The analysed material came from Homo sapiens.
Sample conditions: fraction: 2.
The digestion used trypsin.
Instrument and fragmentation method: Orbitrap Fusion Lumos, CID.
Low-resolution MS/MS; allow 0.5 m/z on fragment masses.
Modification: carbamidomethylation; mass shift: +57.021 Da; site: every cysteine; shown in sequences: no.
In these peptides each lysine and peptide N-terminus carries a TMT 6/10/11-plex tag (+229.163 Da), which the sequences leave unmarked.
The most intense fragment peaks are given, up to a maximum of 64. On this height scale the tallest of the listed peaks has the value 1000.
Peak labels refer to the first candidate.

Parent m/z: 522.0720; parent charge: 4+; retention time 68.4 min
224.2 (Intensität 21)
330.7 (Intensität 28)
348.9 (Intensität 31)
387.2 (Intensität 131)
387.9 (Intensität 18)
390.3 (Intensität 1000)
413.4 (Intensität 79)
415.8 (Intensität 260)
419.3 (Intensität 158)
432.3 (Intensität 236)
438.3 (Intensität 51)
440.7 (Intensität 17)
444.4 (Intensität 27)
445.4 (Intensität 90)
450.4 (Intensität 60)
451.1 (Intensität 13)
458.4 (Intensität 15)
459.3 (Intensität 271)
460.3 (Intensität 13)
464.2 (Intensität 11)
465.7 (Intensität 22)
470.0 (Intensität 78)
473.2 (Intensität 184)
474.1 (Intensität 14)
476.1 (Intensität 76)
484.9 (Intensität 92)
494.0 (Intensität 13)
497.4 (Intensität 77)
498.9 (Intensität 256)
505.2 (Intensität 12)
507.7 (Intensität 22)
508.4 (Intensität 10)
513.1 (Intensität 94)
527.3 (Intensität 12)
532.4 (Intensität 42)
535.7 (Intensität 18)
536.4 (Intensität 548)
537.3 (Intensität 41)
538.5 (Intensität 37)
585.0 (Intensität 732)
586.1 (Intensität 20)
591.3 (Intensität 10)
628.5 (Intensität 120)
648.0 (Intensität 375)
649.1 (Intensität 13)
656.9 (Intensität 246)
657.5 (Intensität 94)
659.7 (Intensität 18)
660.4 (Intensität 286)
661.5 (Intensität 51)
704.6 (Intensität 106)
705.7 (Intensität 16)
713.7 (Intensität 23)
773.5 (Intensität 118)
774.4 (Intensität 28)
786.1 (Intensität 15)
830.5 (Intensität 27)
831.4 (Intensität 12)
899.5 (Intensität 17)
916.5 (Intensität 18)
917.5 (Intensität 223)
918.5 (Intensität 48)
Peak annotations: 390.3 = y7 3+, 585.0 = y7 2+, 536.4 = y6 2+, 648.0 = y9-H2O 2+, 660.4 = b4, 459.3 = b7 2+, 415.8 = y3 2+ or b6 2+, 498.9 = b8-H2O 2+, 656.9 = y9 2+, 917.5 = b7, 473.2 = y2, 419.3 = y8 3+, 387.2 = b5 2+, 628.5 = y8 2+ or b11 2+, 773.5 = b5, 704.6 = y10-H2O 2+, 497.4 = b3, 450.4 = b7-H2O 2+, 661.5 = b4 isotope, 918.5 = b7 isotope, 774.4 = b5 isotope, 444.4 = y4 2+, 713.7 = y10 2+, 507.7 = b8 2+, 474.1 = y2 isotope
Peptide call: APVYLGSPPSGKPK (99%)
Elemental formula: C89[13C]12H164N19[15N]3O24
Calculated monoisotopic mass: 2084.2602 Da
Precursor error: -0.6 ppm
Cleavages seen: 8 of 13
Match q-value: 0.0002
Source protein: Laminin subunit alpha-3 (LAMA3, Q16787)
Protein's organism: Homo sapiens
Observed mass: 2084.259 Da
Order not shown by the fragments: A1-V3, P9-S10, G11-K12, P13-K14